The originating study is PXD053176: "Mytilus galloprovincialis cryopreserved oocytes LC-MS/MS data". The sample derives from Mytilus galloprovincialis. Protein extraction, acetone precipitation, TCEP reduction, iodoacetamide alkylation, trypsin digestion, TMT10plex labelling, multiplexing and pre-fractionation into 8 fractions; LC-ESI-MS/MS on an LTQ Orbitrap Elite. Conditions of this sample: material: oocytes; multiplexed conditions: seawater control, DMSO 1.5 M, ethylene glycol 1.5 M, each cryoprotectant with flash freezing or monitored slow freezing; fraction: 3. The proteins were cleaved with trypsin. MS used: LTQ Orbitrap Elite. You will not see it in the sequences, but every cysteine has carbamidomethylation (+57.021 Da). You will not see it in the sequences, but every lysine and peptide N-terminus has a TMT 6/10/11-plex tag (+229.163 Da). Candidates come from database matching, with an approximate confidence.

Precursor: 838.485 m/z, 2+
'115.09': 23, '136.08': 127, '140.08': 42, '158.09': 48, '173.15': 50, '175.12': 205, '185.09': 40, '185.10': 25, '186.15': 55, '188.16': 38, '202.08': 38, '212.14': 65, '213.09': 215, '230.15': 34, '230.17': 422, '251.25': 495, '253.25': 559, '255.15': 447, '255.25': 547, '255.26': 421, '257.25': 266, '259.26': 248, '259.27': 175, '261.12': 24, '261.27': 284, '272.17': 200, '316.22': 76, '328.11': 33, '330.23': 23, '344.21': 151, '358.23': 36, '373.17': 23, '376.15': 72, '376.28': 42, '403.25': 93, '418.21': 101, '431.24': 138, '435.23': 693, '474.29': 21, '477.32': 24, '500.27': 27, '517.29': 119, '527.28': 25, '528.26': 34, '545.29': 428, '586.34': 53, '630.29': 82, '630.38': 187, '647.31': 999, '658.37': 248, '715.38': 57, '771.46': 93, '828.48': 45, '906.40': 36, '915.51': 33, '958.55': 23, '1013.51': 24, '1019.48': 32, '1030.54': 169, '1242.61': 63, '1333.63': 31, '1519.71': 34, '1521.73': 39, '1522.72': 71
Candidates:
1) QIDEVTGQVTK (0.90)
Chemical formula: C67[13C]8H128N16[15N]2O24 | Cleavages seen: 5 of 10 | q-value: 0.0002 | Neutral mass: 1674.955 Da | Residues whose order the peaks leave open: I2-D3, V5-V9
Ion assignments:
'115.09': 23 [?], '136.08': 127 [?], '140.08': 42 [?], '158.09': 48 [?], '173.15': 50 [?], '175.12': 205 [?], '185.09': 40 [?], '185.10': 25 [?], '186.15': 55 [?], '188.16': 38 [?], '202.08': 38 [?], '212.14': 65 [?], '213.09': 215 [?], '230.15': 34 [?], '230.17': 422 [tag ion], '251.25': 495 [?], '253.25': 559 [?], '255.15': 447 [?], '255.25': 547 [?], '255.26': 421 [?], '257.25': 266 [?], '259.26': 248 [?], '259.27': 175 [?], '261.12': 24 [?], '261.27': 284 [?], '272.17': 200 [?], '316.22': 76 [?], '328.11': 33 [?], '330.23': 23 [a1], '344.21': 151 [?], '358.23': 36 [b1], '373.17': 23 [?], '376.15': 72 [?], '376.28': 42 [y1], '403.25': 93 [?], '418.21': 101 [?], '431.24': 138 [?], '435.23': 693 [?], '474.29': 21 [?], '477.32': 24 [y2], '500.27': 27 [?], '517.29': 119 [?], '527.28': 25 [?], '528.26': 34 [?], '545.29': 428 [?], '586.34': 53 [b3], '630.29': 82 [?], '630.38': 187 [?], '647.31': 999 [?], '658.37': 248 [?], '715.38': 57 [b4], '771.46': 93 [?], '828.48': 45 [?], '906.40': 36 [?], '915.51': 33 [?], '958.55': 23 [?], '1013.51': 24 [?], '1019.48': 32 [?], '1030.54': 169 [?], '1242.61': 63 [?], '1333.63': 31 [?], '1519.71': 34 [?], '1521.73': 39 [?], '1522.72': 71 [?]